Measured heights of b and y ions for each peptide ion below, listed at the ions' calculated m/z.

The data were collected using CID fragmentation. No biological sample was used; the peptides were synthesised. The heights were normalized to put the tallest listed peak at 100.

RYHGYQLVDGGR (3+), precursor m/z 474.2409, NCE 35
175.12;1 y1
229.12;3 b3++
232.14;1 y2
252.13;1 y5++
257.63;2 b4++
289.16;18 y3
308.67;2 y6++
320.17;2 b2
339.16;11 b5++
372.70;3 y7++
403.19;100 b6++
404.19;50 y4
454.24;2 y8++
457.23;8 b3
459.73;60 b7++
482.75;1 y9++
503.26;43 y5
509.27;28 b8++
514.25;6 b4
551.28;2 y10++
566.78;22 b9++
595.29;2 b10++
616.34;32 y6
677.32;11 b5
744.40;9 y7
805.37;7 b6
907.46;1 y8
918.46;4 b7
964.48;1 y9
1017.53;1 b8

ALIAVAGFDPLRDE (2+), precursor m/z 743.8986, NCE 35
263.09;7 y2
298.21;4 b3
369.25;12 b4
419.19;13 y3
446.21;1 y7++
468.32;23 b5
510.24;1 y9++
532.27;2 y4
539.36;48 b6
595.30;4 y11++
596.38;22 b7
612.86;21 b12++
629.33;91 y5
651.84;15 y12++
670.37;48 b13++
708.38;3 y13++
743.45;1 b8
744.35;1 y6
858.47;35 b9
891.42;30 y7
948.44;100 y8
955.52;1 b10
1019.48;60 y9
1068.61;12 b11
1118.55;16 y10
1189.58;10 y11
1224.71;26 b12
1302.67;1 y12
1339.74;3 b13

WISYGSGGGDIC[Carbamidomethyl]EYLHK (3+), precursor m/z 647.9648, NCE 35
199.13;1 y3++
280.66;1 y4++
284.17;1 y2
300.17;6 b2
345.18;1 y5++
387.20;1 b3
397.26;1 y3
425.20;1 y6++
481.74;1 y7++
539.26;1 y8++
550.27;1 b4
560.32;1 y4
567.77;1 y9++
596.28;1 y10++
607.29;1 b5
624.79;4 y11++
668.30;3 y12++
689.36;1 y5
694.32;1 b6
696.81;10 y13++
751.34;1 b7
778.35;10 y14++
808.36;1 b8
821.86;100 y15++
849.39;1 y6
865.38;1 b9
878.40;4 y16++
898.39;1 b16++
962.48;1 y7
980.41;1 b10
1077.50;1 y8
1093.49;1 b11
1134.52;1 y9
1191.55;1 y10
1248.57;1 y11
1253.53;1 b12
1382.57;1 b13
1392.62;1 y13

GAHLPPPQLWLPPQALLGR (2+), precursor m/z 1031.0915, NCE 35
345.22;1 y3
379.21;7 b4
456.26;1 b9++
458.31;1 y4
476.26;2 b5
529.35;1 y5
549.30;1 b10++
573.31;1 b6
632.38;1 y11++
654.37;1 b12++
657.40;1 y6
670.37;1 b7
696.41;1 y12++
744.94;3 y13++
754.46;1 y7
793.46;7 y14++
798.43;1 b8
802.44;1 b15++
841.99;100 y15++
851.51;19 y8
858.98;1 b16++
898.53;7 y16++
911.51;2 b9
915.52;1 b17++
944.04;1 b18++
964.59;5 y9
967.06;4 y17++
1002.58;1 y18++
1097.59;2 b10
1150.67;4 y10
1210.67;10 b11
1263.76;2 y11
1307.73;1 b12
1391.82;1 y12
1404.78;1 b13
1488.87;3 y13
1532.84;1 b14
1585.92;5 y14
1603.87;1 b15
1682.97;36 y15
1716.96;1 b16
1796.06;1 y16
1830.04;1 b17
1887.06;1 b18
1933.12;1 y17

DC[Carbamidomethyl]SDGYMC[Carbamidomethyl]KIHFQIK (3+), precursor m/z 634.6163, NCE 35
260.20;1 y2
268.17;1 y4++
276.06;7 b2
336.70;1 y5++
363.10;1 b3
388.26;1 y3
393.24;1 y6++
457.28;1 y7++
478.12;2 b4
535.15;5 b5
535.32;5 y4
537.30;9 y8++
559.19;2 b9++
602.82;5 y9++
615.73;15 b10++
672.38;4 y5
684.26;5 b11++
684.35;5 y10++
698.21;1 b6
712.86;27 y11++
757.80;1 b12++
770.38;25 y12++
785.47;2 y6
813.89;100 y13++
821.83;1 b13++
829.25;2 b7
878.37;4 b14++
893.91;1 y14++
913.56;1 y7
989.28;1 b8
1073.59;1 y8
1117.37;1 b9
1204.63;1 y9
1230.46;1 b10
1367.52;1 b11
1367.70;1 y10